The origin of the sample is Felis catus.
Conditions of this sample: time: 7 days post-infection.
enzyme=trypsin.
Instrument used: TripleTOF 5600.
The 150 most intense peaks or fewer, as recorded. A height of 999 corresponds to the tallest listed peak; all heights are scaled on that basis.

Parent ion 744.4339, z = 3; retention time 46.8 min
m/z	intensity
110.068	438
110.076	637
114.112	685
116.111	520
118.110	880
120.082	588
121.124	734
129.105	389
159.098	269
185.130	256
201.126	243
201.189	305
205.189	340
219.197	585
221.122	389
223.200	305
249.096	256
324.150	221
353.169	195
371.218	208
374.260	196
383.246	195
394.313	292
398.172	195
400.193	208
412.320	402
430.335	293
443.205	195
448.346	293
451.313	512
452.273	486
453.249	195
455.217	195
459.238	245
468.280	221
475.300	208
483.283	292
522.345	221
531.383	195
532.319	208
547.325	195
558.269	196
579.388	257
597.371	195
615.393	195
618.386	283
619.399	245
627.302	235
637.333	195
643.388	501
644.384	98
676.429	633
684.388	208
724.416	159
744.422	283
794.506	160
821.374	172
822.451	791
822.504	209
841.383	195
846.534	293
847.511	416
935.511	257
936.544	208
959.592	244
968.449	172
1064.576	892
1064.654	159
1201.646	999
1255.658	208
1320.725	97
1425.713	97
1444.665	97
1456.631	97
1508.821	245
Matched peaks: Imm-H at 110.068, reporter ion at 114.112, reporter ion at 116.111, reporter ion at 118.110, y1+ at 451.313, b1+ at 452.273, y2+ at 522.345, y3+ at 619.399, y4+ at 676.429, b9-H2O++ at 684.388, b4+ at 822.451, y6+ at 846.534, y7+ at 959.592, b6+ at 1064.576, b7+ at 1201.646, b8-NH3+ at 1255.658
Potential peptides:
- (itraq8)-FIQEIEHALGLGPAK(itraq8) (very strong)
Calculated mass: 2230.2935 Da
Precursor error: -6.1 ppm
Explained intensity: 35%
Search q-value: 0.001
Protein match: Exocyst complex component Sec8 (EXOC4, A0ABI7WRG9)
Residues: 507-521
Protein's organism: Felis catus
Observed mass: 2230.280 Da
Residues the ladder does not order: I2-E4, I5-E6, G10-L11